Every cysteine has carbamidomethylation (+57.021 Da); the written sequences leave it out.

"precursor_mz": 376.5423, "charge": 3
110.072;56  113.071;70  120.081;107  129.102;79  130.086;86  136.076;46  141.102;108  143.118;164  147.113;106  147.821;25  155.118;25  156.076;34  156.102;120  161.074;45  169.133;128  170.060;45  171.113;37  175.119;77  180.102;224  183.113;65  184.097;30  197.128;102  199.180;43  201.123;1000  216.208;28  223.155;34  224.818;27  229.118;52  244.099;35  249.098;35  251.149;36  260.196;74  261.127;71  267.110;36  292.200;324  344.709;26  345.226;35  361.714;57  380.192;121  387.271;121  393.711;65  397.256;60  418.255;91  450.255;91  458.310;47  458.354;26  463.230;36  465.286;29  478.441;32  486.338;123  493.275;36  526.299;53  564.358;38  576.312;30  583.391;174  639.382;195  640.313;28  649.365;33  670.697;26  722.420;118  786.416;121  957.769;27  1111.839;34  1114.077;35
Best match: DIIM(ox)LEHIK [99%]
Mods: oxidation on M4
Formula: C50H86N12O15S
Calculated monoisotopic mass: 1126.6056 Da
Bond coverage: 7 of 8
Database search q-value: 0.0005
Source protein: Adenosylhomocysteinase (ahcY, P9WGV3)
Position in protein: 342-350
Species: Mycobacterium tuberculosis
Stretches of unproven order: D1-I2
What each peak is: y1+ 147.113; y2+ 260.196; y3+ 397.256; y4+ 526.299; y5+ 639.382; y6+ 786.416; y6++ 393.711; y7++ 450.255; b2+ 229.118; y1-H2O+ 129.102; y1-NH3+ 130.086; y6-CH4SO+ 722.420; y6-CH4SO++ 361.714; y7-CH4SO++ 418.255; a2+ 201.123; LEH internal 380.192; LEHI internal 493.275; imm(H) 110.072

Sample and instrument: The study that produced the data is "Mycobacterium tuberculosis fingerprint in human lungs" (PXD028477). Species listed for the study: Homo sapiens and Mycobacterium tuberculosis H37Rv. The sample: material: exhaled breath condensate; extract: total protein, trypsin digest. The protein sample was treated with trypsin for digestion. Tandem mass spectra were obtained on Q Exactive HF-X.